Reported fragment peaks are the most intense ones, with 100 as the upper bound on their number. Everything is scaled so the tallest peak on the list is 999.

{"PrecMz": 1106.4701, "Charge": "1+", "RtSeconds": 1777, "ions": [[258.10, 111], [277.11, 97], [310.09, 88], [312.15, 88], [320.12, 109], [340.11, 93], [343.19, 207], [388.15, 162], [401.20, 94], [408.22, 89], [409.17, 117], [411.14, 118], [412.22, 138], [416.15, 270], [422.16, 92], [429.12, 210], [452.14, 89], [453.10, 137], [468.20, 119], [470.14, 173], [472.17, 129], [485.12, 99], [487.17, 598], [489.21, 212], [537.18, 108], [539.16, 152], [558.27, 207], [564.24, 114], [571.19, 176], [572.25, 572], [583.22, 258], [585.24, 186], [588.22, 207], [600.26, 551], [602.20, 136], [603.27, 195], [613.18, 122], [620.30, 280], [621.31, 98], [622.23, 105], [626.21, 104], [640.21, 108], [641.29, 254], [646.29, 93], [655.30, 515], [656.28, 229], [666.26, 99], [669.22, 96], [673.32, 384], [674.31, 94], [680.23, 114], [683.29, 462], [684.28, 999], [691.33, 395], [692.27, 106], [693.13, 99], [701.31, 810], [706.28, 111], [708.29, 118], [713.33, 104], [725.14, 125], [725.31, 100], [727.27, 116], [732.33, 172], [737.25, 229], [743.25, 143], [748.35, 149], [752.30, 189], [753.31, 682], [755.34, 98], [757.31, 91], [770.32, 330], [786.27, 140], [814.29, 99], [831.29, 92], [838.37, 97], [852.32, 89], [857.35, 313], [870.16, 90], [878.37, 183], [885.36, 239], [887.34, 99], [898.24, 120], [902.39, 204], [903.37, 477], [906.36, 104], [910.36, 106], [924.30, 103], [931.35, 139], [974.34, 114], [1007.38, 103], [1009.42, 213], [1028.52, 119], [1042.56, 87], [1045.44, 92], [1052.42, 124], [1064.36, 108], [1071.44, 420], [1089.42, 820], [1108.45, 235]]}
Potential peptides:
- DNEGALTSNW (prob. 99%)
Theoretical neutral mass: 1105.4676 Da | Precursor error: -4.3 ppm | Backbone bonds with an ion: 6 of 9 | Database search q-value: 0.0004 | Observed mass: 1105.463 Da
Peak annotations: 258.10 is internal-EGA | 343.19 is internal-GALT | 388.15 is y3-H2O | 470.14 is b5-NH3 | 487.17 is b5 | 489.21 is y4-H2O | 583.22 is b6-NH3 | 600.26 is b6 | 603.27 is y5-NH3 | 620.30 is y5 | 621.31 is y5 M+1 | 673.32 is y6-H2O | 674.31 is y6-NH3 | 683.29 is b7-H2O | 684.28 is b7-NH3 | 691.33 is y6 | 701.31 is b7 | 748.35 is y7 | 770.32 is b8-H2O | 885.36 is b9-NH3 | 902.39 is b9 | 1089.42 is precursor-NH3

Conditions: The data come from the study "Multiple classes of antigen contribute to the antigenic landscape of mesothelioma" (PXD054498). This one is from Homo sapiens. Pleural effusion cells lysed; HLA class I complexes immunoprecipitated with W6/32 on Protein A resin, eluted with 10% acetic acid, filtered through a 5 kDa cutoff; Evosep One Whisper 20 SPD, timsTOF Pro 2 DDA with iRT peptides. Recorded for this sample: material: pleural effusion cells; clinical group: epithelioid malignant pleural mesothelioma; extract: HLA class I peptides (W6/32 immunoprecipitation). Prep note: protease digestion skipped. Analysis was carried out on Bruker Daltonics timsTOF series.